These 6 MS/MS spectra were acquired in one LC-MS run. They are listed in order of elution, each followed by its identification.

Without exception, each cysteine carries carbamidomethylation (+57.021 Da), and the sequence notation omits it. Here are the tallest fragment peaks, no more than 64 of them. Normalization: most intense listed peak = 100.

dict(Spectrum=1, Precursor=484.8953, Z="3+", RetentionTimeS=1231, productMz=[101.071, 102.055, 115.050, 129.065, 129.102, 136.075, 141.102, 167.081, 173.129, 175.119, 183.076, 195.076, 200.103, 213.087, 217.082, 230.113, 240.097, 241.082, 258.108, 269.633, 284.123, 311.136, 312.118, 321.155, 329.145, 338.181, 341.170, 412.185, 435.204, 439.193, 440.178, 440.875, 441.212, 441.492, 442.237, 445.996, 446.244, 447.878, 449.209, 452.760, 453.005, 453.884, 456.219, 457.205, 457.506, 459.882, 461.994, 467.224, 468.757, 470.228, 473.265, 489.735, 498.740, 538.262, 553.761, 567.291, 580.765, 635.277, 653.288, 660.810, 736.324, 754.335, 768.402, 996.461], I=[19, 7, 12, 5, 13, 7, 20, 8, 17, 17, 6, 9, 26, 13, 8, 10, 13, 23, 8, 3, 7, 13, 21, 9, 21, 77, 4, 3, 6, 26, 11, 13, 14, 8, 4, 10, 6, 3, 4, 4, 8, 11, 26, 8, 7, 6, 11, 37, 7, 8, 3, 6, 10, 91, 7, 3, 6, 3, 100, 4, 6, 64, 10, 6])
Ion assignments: y1 +R (175.119), y2 +Y (338.181), y3 +E (467.224), y4 +A (538.262), y4^2 (269.633), y5 +D (653.288), y6 +T (754.335), y7^2 +K(gg) (498.740), b2 +QE (258.108), b3 +A (329.145), b4 +Q (457.205), y2-NH3 (321.155), y3-H2O (449.209), y5-H2O (635.277), y6-H2O (736.324), y7-H2O^2 (489.735), y8-H2O^2 (553.761), b2-H2O (240.097), b2-NH3 (241.082), b3-H2O (311.136), b3-NH3 (312.118), b4-H2O (439.193), b4-NH3 (440.178), b5-H2O^2 (341.170), a1 (101.071), a2 (230.113), internal-AQ (200.103), internal-TD (217.082), internal-AQK(gg) (442.237), E immonium (102.055), Y immonium (136.075)
Shortlist:
  QEAQK(gg)TDAEYR - 0.99
Protein's organism: Mus musculus
Neutral mass: 1451.664 Da
Order not shown by the fragments: Q1-E2

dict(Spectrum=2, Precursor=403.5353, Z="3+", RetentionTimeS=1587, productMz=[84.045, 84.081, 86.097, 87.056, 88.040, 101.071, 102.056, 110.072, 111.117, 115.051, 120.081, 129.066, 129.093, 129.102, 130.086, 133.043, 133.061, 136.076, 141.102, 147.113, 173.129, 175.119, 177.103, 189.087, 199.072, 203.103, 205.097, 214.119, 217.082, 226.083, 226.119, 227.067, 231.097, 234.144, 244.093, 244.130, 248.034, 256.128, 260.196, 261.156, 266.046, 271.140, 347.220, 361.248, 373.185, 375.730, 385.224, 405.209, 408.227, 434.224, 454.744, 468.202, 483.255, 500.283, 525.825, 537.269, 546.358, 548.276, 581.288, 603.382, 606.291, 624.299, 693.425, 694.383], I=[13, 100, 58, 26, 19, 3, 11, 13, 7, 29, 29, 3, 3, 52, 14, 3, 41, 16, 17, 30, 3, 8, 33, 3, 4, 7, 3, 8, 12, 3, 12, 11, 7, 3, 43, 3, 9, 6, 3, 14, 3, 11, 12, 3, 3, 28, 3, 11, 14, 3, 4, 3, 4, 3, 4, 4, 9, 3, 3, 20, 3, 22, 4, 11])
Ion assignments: y1 +K (147.113), y2 +N (261.156), y3 +F (408.227), y4 +E (537.269), y5 +S (624.299), y7^2 +VK(gg) (483.255), b2 +DQ (244.093), y1-H2O (129.102), y1-NH3 (130.086), y2-NH3 (244.130), y5-H2O (606.291), b2-H2O (226.083), b2-NH3 (227.067), a1 (88.040), E-H2O immonium (84.045), K-NH3 immonium (84.081), N immonium (87.056), Q immonium (101.071), E immonium (102.056), F immonium (120.081)
Shortlist:
  DQVK(gg)SEFNK - 0.99
Protein's organism: Mus musculus
Neutral mass: 1207.584 Da
Order not shown by the fragments: D1-Q2, V3-K4

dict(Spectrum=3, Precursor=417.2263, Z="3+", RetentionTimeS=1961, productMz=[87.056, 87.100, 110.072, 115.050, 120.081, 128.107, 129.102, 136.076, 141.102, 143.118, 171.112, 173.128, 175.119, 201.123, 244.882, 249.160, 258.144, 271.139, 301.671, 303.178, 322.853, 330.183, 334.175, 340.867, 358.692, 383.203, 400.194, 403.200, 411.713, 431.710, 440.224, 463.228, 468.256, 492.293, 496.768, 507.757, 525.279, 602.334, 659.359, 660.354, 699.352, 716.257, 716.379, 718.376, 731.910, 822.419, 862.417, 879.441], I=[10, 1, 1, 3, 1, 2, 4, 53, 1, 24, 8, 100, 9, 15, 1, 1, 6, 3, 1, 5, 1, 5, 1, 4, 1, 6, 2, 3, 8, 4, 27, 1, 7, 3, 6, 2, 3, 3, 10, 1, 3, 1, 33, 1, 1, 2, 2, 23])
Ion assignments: y1 +R (175.119), y2 +Q (303.178), y4 +K(gg)N (659.359), y4^2 (330.183), y5 +G (716.379), y5^2 (358.692), y6 +Y (879.441), y6^2 (440.224), y7^2 +L (496.768), y8^2 +G (525.279), b2 +SL (201.123), b3 +G (258.144), y3-NH3 (400.194), y5-NH3 (699.352), y6-NH3 (862.417), y6-NH3^2 (431.710), a2 (173.128), internal-LG-CO (143.118), internal-LG (171.112), internal-GLY (334.175), internal-YGK(gg) (463.228), N immonium (87.056), Y immonium (136.076)
Shortlist:
  SLGLYGK(gg)NQR - 0.99
Neutral mass: 1248.657 Da
Order not shown by the fragments: S1-L2, K7-N8

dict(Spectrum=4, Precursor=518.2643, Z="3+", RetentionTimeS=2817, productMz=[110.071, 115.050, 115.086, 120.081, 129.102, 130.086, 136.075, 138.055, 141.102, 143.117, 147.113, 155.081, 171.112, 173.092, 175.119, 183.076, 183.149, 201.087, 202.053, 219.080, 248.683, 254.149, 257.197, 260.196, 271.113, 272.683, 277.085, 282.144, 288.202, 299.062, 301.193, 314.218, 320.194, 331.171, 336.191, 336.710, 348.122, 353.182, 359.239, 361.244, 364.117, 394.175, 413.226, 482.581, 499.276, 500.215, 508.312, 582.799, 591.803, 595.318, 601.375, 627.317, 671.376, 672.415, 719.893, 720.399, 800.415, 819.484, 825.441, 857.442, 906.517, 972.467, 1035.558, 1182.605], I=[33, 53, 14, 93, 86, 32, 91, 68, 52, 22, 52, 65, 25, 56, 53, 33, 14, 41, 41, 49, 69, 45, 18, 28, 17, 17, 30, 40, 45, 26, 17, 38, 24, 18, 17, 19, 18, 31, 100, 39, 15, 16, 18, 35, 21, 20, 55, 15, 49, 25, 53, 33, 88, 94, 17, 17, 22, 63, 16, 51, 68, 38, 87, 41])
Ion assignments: y1 +R (175.119), y2 +L (288.202), y3 +A (359.239), y4 +K(gg) (601.375), y4^2 (301.193), y5 +A (672.415), y5^2 (336.710), y6 +F (819.484), y7 +S (906.517), y8 +E (1035.558), y9^2 +M(ox) (591.803), y10^2 +A (627.317), b2 +EA (201.087), y9-H2O^2 (582.799), y10-CH4SO^2 (595.318), b2-H2O (183.076), b3-H2O (282.144), b4-H2O (353.182), b5-H2O (500.215), a2 (173.092), internal-AV-CO (143.117), internal-AV (171.112), internal-AM(ox) (219.080), internal-M(ox)E (277.085), internal-AM(ox)E (348.122), internal-M(ox)ES (364.117), F immonium (120.081)
Shortlist:
  EAVAM(ox)ESFAK(gg)ALR - 0.99
Protein's organism: Mus musculus
Neutral mass: 1551.771 Da
Order not shown by the fragments: E1-A2

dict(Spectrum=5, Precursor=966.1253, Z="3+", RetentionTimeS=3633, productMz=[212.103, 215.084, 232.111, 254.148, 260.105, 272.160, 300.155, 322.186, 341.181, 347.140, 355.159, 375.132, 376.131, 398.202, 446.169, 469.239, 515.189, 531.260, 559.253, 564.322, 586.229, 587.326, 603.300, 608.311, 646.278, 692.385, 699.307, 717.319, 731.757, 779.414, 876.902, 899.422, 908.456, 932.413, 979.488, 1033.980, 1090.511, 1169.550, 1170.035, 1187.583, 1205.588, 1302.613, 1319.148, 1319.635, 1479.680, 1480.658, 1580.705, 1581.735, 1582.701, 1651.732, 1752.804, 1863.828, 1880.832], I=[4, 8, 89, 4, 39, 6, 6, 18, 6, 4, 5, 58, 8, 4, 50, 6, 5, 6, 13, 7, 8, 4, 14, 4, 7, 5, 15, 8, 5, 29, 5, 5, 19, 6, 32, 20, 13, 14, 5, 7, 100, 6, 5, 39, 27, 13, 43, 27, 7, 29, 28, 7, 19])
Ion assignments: y2 +FR (322.186), y3 +K(gg) (564.322), y4 +Q (692.385), y5 +S (779.414), y6 +E (908.456), y7 +A (979.488), y9 +PE (1205.588), y9^2 (603.300), y10 +N (1319.635), y11 +C (1479.680), y12 +T (1580.705), y13 +A (1651.732), y14 +T (1752.804), y14^2 (876.902), y15 +Q (1880.832), y17^2 +SV (1033.980), y18^2 +I (1090.511), y20^2 +SA (1169.550), y23^2 +DAL (1319.148), b2 +CV (260.105), b3 +D (375.132), b4 +A (446.169), b5 +L (559.253), b6 +S (646.278), b7 +A (717.319), y9-H2O (1187.583), y10-NH3 (1302.613), y15-NH3 (1863.828), y15-NH3^2 (932.413), b7-H2O (699.307), b9-H2O (899.422), a2 (232.111), a3 (347.140), a5 (531.260), internal-NP (212.103), internal-ALS-H2O (254.148), internal-ALS (272.160), internal-DAL (300.155), internal-TCN (376.131)
Shortlist:
  CVDALSAISVQTATCNPEAESQK(gg)FR - 0.99
Protein's organism: Mus musculus
Neutral mass: 2895.354 Da
Order not shown by the fragments: C1-V2, S9-V10, P17-E18, F24-R25

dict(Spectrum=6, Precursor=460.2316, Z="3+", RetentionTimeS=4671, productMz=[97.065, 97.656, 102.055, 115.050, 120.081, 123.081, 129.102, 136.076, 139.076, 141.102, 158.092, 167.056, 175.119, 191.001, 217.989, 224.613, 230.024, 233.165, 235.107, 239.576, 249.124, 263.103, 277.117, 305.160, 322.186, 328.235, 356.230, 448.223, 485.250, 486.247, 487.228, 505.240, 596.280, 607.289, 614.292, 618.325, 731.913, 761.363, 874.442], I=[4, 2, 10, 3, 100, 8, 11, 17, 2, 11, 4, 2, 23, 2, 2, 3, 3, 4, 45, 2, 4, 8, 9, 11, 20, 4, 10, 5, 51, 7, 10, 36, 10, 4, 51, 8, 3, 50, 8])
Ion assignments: y1 +R (175.119), y2 +F (322.186), y3 +Y (485.250), y4 +E (614.292), y5 +F (761.363), y6 +I (874.442), b2 +DF (263.103), b3 +K(gg) (505.240), b4 +I (618.325), y1-NH3 (158.092), y2-NH3 (305.160), y4-H2O (596.280), b3-H2O (487.228), a2 (235.107), internal-FE-CO (249.124), internal-FE (277.117), internal-K(gg)I-CO (328.235), internal-K(gg)I (356.230), E immonium (102.055), F immonium (120.081), Y immonium (136.076)
Shortlist:
  DFK(gg)IFEYFR - 0.99
Protein's organism: Mus musculus
Neutral mass: 1377.673 Da
Order not shown by the fragments: D1-F2

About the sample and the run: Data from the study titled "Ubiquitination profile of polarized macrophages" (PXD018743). The biological material was derived from Mus musculus. Sample details: material: macrophages; treatment: vehicle (PBS); extract: K-ε-GG ubiquitin remnant peptide enrichment. The peptides come from proteins digested with trypsin. MS instrument: Q Exactive | fragmentation: HCD.